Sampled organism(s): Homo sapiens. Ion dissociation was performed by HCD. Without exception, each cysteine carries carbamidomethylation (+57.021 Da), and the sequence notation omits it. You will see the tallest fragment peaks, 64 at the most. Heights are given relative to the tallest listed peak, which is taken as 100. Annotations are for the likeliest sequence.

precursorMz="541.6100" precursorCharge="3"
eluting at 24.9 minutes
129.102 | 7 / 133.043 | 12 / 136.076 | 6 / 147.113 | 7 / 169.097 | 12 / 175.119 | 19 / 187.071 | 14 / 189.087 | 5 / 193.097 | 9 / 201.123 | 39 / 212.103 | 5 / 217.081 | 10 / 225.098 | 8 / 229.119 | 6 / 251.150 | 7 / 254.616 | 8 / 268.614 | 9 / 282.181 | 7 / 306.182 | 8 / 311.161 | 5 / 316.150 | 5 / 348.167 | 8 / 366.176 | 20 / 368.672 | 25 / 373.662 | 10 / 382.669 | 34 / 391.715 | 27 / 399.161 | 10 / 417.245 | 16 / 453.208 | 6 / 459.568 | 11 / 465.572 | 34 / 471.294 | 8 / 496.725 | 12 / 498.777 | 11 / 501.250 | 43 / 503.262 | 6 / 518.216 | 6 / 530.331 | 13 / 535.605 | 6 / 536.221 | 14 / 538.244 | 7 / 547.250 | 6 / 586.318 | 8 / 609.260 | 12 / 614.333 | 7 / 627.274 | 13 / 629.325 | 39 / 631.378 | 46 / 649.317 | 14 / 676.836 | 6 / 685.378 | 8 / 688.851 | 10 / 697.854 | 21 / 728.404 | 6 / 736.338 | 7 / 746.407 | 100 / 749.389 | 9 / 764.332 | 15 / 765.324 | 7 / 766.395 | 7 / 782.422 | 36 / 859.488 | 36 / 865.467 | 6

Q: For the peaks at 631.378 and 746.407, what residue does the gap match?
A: Gap 115.029: aspartate (D), residue mass 115.027.

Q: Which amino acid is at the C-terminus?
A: Arginine, written R.

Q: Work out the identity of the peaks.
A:
175.119,y1
417.245,y3
530.331,y4
631.378,y5
746.407,y6
859.488,y7
498.777,y8(2+)
629.325,y11(2+)
697.854,y12(2+)
465.572,y12(3+)
229.119,b2
366.176,b3
453.208,b4
627.274,b6
764.332,b7
382.669,b7(2+)
496.725,b9(2+)
547.250,b10(2+)
688.851,y12-18(2+)
348.167,b3-18
609.260,b6-18
373.662,b7-18(2+)
538.244,b10-18(2+)
201.123,a2
736.338,a7
535.605,p-18(3+)
189.087,internal DT-28
217.081,internal DT
225.098,internal HS
251.150,internal LH
399.161,internal HSSS

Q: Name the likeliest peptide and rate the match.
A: DLHSSSHIDTLLER
Confidence: confident, 99%